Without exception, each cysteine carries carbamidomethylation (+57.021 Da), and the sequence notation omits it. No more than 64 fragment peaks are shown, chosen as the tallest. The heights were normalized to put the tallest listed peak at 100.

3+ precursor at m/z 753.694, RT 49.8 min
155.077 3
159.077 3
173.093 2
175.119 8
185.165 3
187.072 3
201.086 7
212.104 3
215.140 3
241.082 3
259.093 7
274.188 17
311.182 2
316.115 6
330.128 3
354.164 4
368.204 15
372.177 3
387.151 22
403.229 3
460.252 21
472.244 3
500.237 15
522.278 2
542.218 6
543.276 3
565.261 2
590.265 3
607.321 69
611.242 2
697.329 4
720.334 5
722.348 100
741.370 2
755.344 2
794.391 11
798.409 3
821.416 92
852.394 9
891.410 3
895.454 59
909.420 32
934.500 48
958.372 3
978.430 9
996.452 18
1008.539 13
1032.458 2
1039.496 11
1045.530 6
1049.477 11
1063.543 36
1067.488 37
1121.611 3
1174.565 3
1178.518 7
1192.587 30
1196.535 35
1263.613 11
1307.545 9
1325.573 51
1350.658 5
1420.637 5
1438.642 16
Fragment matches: 175.119 [y1 +R]; 274.188 [y2 +V]; 403.229 [y3 +E]; 460.252 [y4 +G]; 607.321 [y5 +F]; 722.348 [y6 +D]; 821.416 [y7 +V]; 934.500 [y8 +L]; 1063.543 [y9 +E]; 1192.587 [y10 +E]; 1263.613 [y11 +A]; 1350.658 [y12 +S]; 212.104 [b3 +GPG]; 368.204 [b4 +R]; 522.278 [b6 +PG]; 794.391 [b9 +GSQ]; 909.420 [b10 +D]; 996.452 [b11 +S]; 1067.488 [b12 +A]; 1196.535 [b13 +E]; 1325.573 [b14 +E]; 1045.530 [y9-18]; 1174.565 [y10-18]; 891.410 [b10-18]; 1049.477 [b12-18]; 1178.518 [b13-18]; 1420.637 [b15-18]; 1039.496 [a12]; 159.077 [int SA]; 173.093 [int AE-28]; 187.072 [int GE]; 201.086 [int AE]; 241.082 [int EE-18]; 259.093 [int EE]; 311.182 [int PGR]; 330.128 [int AEE]; 354.164 [int EEL-18]; 372.177 [int EEL]; 542.218 [int PGGSQD]
Best match: GPGRPGGSQDSAEELVDFGEVR
Estimated probability: 0.99
Modified residues: none
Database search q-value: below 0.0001
Protein's organism: Sordaria macrospora

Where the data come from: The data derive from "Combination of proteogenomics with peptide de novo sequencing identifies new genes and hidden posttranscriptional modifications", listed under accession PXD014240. The biological material was derived from Sordaria macrospora. Recorded for this sample: strain: R19027 (wild type); genotype: wild type; genome: PRJNA391581; material: mycelium; time: 7 days; medium: BMM liquid medium; method: trypsin digestion, pH 8. Digestion protease: trypsin.